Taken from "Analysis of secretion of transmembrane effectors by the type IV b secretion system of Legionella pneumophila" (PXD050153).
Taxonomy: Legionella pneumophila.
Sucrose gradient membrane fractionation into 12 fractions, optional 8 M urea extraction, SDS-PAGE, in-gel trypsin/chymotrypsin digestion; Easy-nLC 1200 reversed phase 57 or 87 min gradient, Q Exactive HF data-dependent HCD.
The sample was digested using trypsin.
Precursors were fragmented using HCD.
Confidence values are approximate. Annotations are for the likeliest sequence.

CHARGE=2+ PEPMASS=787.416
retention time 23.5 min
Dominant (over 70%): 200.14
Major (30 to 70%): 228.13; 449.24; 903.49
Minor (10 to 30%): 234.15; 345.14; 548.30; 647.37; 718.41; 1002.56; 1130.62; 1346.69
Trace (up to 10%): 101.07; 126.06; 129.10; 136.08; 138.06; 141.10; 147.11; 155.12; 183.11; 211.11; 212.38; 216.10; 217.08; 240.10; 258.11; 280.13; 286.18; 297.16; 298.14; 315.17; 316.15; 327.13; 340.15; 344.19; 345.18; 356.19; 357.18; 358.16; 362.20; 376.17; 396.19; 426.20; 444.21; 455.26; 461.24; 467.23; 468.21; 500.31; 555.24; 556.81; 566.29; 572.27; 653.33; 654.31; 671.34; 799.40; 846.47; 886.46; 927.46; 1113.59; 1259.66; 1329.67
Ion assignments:
200.14 a2
903.49 y9
228.13 b2
449.24 y4
548.30 y5
1002.56 y10
1346.69 y13
345.14 int SEQ
718.41 y7
647.37 y6
234.15 y2
1130.62 y11
426.20 b4-H2O
444.21 b4
217.08 int SE
671.34 b6
315.17 b3
101.07 imm. Q
297.16 b3-H2O
1259.66 y12
1113.59 y11-NH3
572.27 b5
846.47 y8
362.20 y3
356.19 int VGQA
886.46 y9-NH3
327.13 int SEQ-H2O
211.11 b2-NH3
345.18 y3-NH3
147.11 y1
298.14 b3-NH3
1329.67 y13-NH3
258.11 int EQ
653.33 b6-H2O
654.31 b6-NH3
556.81 y11-H2O^2+
344.19 y3-H2O
129.10 y1-H2O
555.24 b5-NH3
216.10 int SQ
286.18 int VVS
240.10 int EQ-H2O
927.46 b9
357.18 int EQV
Likeliest peptide: NISEQVGQAVVSQSK - secure, 99%
Elemental formula: C65H112N20O25; Matched intensity: 88%; Backbone bonds with an ion: 13 of 14